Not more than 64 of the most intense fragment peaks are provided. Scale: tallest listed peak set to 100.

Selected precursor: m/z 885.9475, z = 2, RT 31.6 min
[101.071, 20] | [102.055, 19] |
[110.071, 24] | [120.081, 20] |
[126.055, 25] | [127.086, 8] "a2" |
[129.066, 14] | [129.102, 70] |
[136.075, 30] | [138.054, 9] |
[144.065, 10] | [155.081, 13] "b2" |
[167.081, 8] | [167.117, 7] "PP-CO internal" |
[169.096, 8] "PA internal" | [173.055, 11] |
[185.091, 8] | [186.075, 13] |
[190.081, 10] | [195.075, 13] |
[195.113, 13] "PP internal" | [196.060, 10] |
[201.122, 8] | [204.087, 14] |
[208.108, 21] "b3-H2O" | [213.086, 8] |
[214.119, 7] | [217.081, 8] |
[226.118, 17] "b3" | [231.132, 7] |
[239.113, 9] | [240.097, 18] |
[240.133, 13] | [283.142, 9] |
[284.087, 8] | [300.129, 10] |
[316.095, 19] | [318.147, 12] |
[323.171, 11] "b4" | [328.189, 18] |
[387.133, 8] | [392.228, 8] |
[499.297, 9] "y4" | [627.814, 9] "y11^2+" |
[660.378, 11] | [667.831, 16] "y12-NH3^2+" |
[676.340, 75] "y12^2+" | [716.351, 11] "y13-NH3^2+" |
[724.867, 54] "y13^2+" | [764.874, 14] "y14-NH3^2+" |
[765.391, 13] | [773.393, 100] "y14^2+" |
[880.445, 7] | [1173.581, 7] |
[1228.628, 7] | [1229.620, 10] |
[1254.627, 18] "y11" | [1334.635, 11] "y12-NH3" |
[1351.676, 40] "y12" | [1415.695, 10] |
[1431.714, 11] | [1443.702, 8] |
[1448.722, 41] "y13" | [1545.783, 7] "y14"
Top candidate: GPAPPPPATNAWDRPLN
Certainty: strong, 90%
Other candidates: none found
Modified residues: none; Elemental formula: C80H119N23O23; Precursor error: -2.5 ppm; Bonds covered: 6 of 16; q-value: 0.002; Observed mass: 1769.880 Da

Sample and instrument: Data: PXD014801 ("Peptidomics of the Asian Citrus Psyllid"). Sample origin: Diaphorina citri. A protease was not used on the sample before the peptides were measured. The instrument was Orbitrap Fusion Lumos.